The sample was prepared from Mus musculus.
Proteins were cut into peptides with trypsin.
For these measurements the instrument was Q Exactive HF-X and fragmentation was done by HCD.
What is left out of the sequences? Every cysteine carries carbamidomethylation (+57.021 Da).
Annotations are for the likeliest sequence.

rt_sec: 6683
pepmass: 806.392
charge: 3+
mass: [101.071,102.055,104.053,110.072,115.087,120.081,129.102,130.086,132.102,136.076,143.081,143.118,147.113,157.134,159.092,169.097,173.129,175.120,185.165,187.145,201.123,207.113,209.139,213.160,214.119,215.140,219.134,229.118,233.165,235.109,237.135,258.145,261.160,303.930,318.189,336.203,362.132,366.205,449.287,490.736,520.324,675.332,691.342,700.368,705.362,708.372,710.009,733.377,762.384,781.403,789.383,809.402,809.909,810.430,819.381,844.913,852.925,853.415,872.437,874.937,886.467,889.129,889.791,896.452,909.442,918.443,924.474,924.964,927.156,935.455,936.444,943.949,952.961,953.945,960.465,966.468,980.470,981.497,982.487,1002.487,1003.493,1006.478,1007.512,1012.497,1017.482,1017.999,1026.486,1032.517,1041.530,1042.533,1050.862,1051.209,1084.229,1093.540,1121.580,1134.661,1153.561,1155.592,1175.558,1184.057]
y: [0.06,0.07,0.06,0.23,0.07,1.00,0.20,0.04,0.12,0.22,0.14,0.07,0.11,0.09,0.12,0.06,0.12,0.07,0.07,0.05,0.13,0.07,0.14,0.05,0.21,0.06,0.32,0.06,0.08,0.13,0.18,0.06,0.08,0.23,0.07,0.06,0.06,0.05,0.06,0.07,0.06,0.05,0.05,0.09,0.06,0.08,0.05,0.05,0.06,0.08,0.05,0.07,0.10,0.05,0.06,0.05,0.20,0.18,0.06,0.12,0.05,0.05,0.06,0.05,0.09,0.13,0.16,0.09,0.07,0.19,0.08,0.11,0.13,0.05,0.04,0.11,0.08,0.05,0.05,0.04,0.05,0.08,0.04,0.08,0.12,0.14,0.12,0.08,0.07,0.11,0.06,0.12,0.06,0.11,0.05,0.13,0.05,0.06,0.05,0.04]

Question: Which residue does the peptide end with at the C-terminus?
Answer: Leucine or isoleucine, L/I.

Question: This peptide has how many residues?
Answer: 21 residues long.

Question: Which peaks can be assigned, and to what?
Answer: 102.055: Imm-E | 110.072: Imm-H | 120.081: Imm-F | 132.102: y1 | 201.123: y2-18 | 209.139: a2 | 219.134: y2 | 237.135: b2 | 318.189: b3-18 | 336.203: b3 | 366.205: y3 | 449.287: b4 | 490.736: b9^2+ | 520.324: b5 | 705.362: b13-17^2+ | 781.403: a7 | 809.402: b7 | 844.913: b15^2+ | 909.442: b16^2+ | 943.949: b17-18^2+ | 952.961: b17^2+ | 980.470: b9 | 1017.482: b18-18^2+ | 1026.486: b18^2+ | 1093.540: b10

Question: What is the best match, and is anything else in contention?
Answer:
  HVVIACENGLPVHFDESFFSL (99%)

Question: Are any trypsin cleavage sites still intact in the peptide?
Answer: It has none.

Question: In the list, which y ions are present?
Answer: y1, y2 and y3.